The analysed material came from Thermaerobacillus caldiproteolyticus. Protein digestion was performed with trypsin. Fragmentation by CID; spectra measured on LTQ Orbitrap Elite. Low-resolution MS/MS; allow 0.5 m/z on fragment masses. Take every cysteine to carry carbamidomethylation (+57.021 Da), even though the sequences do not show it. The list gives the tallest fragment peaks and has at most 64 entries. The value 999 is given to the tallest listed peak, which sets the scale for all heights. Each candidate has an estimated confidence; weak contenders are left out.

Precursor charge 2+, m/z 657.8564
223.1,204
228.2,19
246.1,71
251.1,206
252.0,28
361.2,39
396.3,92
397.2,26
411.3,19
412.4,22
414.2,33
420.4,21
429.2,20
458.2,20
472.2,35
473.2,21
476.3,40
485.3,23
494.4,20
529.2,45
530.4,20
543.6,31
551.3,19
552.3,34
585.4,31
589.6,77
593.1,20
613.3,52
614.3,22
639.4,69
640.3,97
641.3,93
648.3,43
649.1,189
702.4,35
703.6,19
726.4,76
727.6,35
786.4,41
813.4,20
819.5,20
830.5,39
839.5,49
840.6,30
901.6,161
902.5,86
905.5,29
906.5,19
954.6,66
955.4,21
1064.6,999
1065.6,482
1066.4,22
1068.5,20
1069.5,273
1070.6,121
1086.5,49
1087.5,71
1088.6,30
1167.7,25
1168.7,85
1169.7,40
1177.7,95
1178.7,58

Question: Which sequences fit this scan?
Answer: HIYAQIIDDVK
Match confidence: very high

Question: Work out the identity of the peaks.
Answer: 223.1 is a2; 228.2 is y2-18; 246.1 is y2; 251.1 is b2; 361.2 is y3; 396.3 is b3-18; 414.2 is b3; 458.2 is y4-18; 476.3 is y4; 485.3 is b4; 613.3 is b5; 614.3 is b5 isotope; 649.1 is parent-18^2+; 702.4 is y6; 726.4 is b6; 727.6 is b6 isotope; 813.4 is y7-17; 830.5 is y7; 839.5 is b7; 840.6 is b7 isotope; 901.6 is y8; 902.5 is y8 isotope; 954.6 is b8; 955.4 is b8 isotope; 1064.6 is y9; 1065.6 is y9 isotope; 1069.5 is b9; 1070.6 is b9 isotope; 1168.7 is b10; 1169.7 is b10 isotope; 1177.7 is y10; 1178.7 is y10 isotope

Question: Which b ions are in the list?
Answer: b2, b3, b4, b5, b6, b7, b8, b9 and b10.

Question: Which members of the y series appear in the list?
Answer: y2, y3, y4, y6, y7, y8, y9 and y10.

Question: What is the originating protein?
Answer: Large ribosomal subunit protein uL18 (rplR, A0A7V9Z9X2), residues 39 to 49.

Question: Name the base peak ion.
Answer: You are looking at y9 at m/z 1064.6, which corresponds to the last 9 residues (YAQIIDDVK), charge 1+.